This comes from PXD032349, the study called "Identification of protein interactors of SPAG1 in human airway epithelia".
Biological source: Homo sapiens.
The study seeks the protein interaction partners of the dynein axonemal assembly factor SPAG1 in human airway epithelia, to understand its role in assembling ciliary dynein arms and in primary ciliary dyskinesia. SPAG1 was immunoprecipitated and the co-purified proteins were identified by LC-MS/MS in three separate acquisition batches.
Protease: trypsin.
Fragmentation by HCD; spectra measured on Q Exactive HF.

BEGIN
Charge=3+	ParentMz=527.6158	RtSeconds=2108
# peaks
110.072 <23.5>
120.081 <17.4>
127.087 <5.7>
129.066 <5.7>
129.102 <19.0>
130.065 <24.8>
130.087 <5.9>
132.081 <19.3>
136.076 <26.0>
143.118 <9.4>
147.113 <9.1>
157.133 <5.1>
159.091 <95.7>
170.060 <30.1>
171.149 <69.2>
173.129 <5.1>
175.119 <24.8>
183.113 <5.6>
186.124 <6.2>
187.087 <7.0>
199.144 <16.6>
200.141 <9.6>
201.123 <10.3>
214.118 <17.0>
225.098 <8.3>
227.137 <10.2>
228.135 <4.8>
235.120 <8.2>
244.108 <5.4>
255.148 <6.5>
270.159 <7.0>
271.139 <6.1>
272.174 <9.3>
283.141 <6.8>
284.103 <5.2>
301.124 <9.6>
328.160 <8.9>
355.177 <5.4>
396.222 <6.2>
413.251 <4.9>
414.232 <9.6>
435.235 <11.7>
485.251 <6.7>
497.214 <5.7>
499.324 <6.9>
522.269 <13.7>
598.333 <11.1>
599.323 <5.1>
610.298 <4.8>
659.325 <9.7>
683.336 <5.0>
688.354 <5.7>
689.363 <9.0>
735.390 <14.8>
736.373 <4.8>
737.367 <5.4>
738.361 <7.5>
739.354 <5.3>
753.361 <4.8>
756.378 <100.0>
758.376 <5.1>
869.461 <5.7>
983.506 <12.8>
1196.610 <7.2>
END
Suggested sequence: VVWGGVNIPHSPYR [99%]
Elemental formula: C74H109N21O18
Bond coverage: 9 of 13
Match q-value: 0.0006
Protein match: Filamin-B (FLNB, O75369)
Position in protein: 720-733
Measured neutral mass: 1579.826 Da
Termini: one end was not made by the enzyme
Fragment assignments:
110.072  imm. H
136.076  imm. Y
159.091  imm. W
171.149  a2
175.119  y1
186.124  int VN-CO
199.144  b2
200.141  int NI-CO
214.118  int VN
225.098  int HS
228.135  int NI
235.120  int PH
244.108  int WG
271.139  int GVN
328.160  int GGVN
435.235  y3
522.269  y4
598.333  b6
659.325  y5
683.336  y12-NH3^2
738.361  y6-H2O
739.354  y6-NH3
756.378  y6
869.461  y7
983.506  y8
1196.610  y11